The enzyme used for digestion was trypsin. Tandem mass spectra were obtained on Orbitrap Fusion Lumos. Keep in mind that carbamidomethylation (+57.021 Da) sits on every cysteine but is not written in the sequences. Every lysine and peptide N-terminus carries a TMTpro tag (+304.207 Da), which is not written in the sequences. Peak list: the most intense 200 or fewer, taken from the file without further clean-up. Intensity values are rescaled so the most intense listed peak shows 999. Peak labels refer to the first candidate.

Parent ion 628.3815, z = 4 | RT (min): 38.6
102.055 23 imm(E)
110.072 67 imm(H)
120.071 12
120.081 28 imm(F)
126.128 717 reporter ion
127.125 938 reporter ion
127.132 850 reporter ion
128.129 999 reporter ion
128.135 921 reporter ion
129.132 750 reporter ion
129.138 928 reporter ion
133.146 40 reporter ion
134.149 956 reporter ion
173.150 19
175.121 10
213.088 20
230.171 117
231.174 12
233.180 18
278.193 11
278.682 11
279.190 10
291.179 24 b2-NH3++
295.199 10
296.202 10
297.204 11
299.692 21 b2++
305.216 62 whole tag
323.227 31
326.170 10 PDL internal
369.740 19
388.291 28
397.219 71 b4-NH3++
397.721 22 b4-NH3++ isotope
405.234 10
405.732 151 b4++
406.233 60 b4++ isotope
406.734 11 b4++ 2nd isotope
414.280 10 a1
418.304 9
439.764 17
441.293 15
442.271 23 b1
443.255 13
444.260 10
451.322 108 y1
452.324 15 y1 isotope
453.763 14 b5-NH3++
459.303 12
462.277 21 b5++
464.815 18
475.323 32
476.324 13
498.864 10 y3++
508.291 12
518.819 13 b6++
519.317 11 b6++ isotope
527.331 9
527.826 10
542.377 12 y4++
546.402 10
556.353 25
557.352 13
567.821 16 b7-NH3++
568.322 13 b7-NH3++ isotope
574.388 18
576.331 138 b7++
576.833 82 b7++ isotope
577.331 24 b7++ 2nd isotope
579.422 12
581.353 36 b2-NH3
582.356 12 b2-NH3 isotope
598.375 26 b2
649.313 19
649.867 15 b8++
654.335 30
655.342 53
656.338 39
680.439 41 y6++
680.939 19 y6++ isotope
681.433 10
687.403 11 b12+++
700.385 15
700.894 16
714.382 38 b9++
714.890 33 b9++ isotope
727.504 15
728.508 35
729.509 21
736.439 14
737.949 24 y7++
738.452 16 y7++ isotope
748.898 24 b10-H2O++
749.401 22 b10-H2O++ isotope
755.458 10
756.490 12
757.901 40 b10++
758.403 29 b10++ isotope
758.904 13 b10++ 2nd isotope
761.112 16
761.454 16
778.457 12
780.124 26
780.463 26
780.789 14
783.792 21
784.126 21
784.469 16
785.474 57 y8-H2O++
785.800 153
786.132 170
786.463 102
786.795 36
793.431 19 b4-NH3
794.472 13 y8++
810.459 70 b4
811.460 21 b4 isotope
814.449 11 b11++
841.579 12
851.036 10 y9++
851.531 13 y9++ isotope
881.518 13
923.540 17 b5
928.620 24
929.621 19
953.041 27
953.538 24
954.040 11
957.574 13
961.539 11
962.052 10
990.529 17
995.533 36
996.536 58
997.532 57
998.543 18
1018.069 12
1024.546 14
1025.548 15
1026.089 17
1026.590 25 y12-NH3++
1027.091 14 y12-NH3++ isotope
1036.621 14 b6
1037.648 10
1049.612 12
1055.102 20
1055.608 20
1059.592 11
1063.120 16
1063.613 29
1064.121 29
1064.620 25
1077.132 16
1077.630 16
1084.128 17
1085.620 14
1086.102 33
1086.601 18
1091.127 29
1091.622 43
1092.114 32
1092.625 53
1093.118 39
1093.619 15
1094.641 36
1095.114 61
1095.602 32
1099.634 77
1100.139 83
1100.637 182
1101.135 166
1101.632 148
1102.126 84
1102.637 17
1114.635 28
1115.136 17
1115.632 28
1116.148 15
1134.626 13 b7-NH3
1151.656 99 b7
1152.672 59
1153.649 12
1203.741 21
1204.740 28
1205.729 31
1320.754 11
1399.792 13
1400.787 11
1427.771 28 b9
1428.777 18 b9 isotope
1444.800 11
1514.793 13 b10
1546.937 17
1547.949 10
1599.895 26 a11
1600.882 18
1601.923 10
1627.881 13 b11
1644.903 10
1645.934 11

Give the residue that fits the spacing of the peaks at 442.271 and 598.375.
The peaks are 156.104 apart, matching arginine (R) with residue mass 156.101.

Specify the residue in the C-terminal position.
That is lysine (K).

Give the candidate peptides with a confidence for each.
HRPDLLDFESLKK, 0.99

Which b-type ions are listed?
b1, b2, b4, b5, b6, b7, b8, b9, b10, b11 and b12.

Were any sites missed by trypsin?
1 in total, after K12.

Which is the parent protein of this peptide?
Spectrin beta chain (Sptbn2, Q68FG2), residues 218 to 230.

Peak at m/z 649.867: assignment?
m/z 649.867 is identified as b8++, representing the first 8 residues (HRPDLLDF), charge 2+.